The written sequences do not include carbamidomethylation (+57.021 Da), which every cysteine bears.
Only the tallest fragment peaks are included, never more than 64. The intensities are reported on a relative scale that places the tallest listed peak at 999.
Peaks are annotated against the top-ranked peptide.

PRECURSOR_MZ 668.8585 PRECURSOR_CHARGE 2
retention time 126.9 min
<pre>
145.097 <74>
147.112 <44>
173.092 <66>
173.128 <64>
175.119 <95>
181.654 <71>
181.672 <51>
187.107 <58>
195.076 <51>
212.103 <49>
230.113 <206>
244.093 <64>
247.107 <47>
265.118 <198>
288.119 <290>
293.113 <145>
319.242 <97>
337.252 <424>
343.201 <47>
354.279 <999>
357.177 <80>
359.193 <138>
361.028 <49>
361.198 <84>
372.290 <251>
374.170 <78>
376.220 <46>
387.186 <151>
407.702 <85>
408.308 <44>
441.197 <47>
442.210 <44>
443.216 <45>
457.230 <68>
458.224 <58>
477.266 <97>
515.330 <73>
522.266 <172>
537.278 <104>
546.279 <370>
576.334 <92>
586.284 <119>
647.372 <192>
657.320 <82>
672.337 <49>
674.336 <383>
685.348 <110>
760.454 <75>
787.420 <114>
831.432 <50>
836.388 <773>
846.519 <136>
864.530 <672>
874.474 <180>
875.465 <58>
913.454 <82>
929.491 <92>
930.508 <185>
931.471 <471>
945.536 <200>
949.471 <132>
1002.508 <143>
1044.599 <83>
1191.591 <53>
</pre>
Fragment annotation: {"147.112": "y1 +K", "376.220": "y4 +ASA", "477.266": "y5 +T", "576.334": "y6 +V", "647.372": "y7 +A", "760.454": "y8 +L", "945.536": "y10 +AN", "1044.599": "y11 +V", "293.113": "b2 +EY", "359.193": "y4-NH3", "374.170": "b3-H2O", "672.337": "b6-H2O", "265.118": "a2"}
Matches:
- EYVANLAVTASAK (90%)
Modified residues: none | Molecular formula: C59H97N15O20 | Precursor error: -0.7 ppm | Share of listed intensity explained: 15% | Cleavages seen: 8 of 12 | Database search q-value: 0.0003 | Protein match: Decaprenylphosphoryl-2-keto-beta-D-erythro-pentose reductase (dprE2, P9WGS9) | Location: 211-223 | Measured neutral mass: 1335.702 Da | Order taken from the database: E1-Y2, A4-N5, A10-A12
Probable co-eluting peptide: TQIDQVESTAGSLQGQWR/3 at m/z 668.66, with y1 175.119, b2 230.113, y2 361.198, b4 458.224, y4 546.279, b5 586.284, y5 674.336, b6 685.348, y6 787.420, y8 931.471, y9 1002.508

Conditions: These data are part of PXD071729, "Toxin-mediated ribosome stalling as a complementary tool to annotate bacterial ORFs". The material is from Mycobacterium tuberculosis H37Rv. Protein cleavage by trypsin. The mass spectrometer was Orbitrap Eclipse.